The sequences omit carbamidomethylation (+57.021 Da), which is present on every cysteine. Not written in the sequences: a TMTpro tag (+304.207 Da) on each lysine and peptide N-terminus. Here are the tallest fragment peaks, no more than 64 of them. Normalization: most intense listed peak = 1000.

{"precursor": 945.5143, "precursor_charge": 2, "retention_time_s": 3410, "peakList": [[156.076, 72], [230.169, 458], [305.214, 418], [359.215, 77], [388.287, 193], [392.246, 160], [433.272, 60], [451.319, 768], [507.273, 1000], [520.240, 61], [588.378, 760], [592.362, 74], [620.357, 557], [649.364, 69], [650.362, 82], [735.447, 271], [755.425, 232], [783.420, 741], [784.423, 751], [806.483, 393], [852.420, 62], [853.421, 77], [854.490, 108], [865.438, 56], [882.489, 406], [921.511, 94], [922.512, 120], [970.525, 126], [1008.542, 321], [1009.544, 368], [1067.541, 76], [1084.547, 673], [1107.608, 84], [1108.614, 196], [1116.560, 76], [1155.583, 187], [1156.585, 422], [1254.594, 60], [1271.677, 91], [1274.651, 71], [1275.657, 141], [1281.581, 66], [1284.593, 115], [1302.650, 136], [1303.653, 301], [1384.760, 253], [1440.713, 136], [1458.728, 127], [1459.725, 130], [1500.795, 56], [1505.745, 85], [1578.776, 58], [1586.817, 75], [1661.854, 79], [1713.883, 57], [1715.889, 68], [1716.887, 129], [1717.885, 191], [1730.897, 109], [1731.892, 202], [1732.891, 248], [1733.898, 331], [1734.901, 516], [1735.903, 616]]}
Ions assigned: 507.273 (b2), 451.319 (y1), 588.378 (y2), 784.423 (b4 isotope), 783.420 (b4), 1084.547 (b7), 620.357 (b3), 305.214 (cleaved tag), 882.489 (b5), 806.483 (y4), 1009.544 (y6 isotope), 1008.542 (y6), 735.447 (y3), 755.425 (a4), 1155.583 (b8), 392.246 (b1), 1302.650 (b9), 854.490 (a5), 921.511 (y5), 1107.608 (y7), 592.362 (a3), 1274.651 (a9)
Best hit: SDLYVSDAFHK, very high, 99%
Monoisotopic mass: 1889.0180 Da
Precursor error: -2.1 ppm
Explained intensity: 57%
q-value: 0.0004
Protein: Antithrombin-III (SERPINC1, P41361)
Location: 393-403
Organism: Bos taurus

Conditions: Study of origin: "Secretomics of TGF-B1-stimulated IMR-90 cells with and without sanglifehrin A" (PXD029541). The sample was obtained from Homo sapiens. The study asks whether the natural product sanglifehrin A, which targets the collagen chaperone cyclophilin B, reduces collagen secretion by activated myofibroblasts. The secreted proteins of TGF-beta1-stimulated IMR-90 lung fibroblasts, with and without sanglifehrin A, were profiled by TMT-labelled quantitative proteomics. Each run holds a fraction of one multiplexed pool. Sample conditions: strain: IMR-90; material: lung fibroblast culture supernatant (secretome); method: TMT multiplexed, Orbitrap Fusion Lumos; extract: tryptic peptides. Digestion protease: trypsin.